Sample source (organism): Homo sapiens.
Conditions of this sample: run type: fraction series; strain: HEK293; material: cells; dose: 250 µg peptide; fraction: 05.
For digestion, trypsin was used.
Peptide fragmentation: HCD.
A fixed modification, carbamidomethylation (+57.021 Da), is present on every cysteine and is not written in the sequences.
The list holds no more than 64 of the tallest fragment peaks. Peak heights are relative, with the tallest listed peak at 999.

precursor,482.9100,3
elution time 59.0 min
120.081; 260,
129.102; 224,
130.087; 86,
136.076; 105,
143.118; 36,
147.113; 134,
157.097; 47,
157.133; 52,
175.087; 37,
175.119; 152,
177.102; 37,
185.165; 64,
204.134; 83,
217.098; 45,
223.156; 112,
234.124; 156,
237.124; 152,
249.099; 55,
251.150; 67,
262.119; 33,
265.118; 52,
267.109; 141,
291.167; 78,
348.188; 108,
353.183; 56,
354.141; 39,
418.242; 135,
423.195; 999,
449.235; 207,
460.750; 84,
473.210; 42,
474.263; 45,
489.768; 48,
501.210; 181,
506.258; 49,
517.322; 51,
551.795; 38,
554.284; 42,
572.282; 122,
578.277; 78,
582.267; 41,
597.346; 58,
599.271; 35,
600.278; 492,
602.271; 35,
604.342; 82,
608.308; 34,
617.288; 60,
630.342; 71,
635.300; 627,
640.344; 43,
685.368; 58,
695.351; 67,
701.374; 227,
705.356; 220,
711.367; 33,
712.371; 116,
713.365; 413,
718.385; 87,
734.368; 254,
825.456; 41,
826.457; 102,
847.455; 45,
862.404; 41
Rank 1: HQ(deam)SFVLVGETGSGK
Conf.: very high
Molecular formula: C63H99N17O22; Precursor mass error: -4.8 ppm; Matched intensity: 50%; Measured neutral mass: 1445.708 Da; Residues the ladder does not order: H1-Q2
Peak labels:
- F immonium, 120.081
- y1-H2O, 129.102
- y1-NH3, 130.087
- y1, 147.113
- int(VG), 157.097
- y2, 204.134
- b2-H2O, 249.099
- b2, 267.109
- y3, 291.167
- y4, 348.188
- b3, 354.141
- y5, 449.235
- b4, 501.210
- a5, 572.282
- y6, 578.277
- b5-H2O, 582.267
- b5, 600.278
- y7-H2O, 617.288
- y7, 635.300
- a6, 685.368
- b6-H2O, 695.351
- b6, 713.365
- y8, 734.368
- y9, 847.455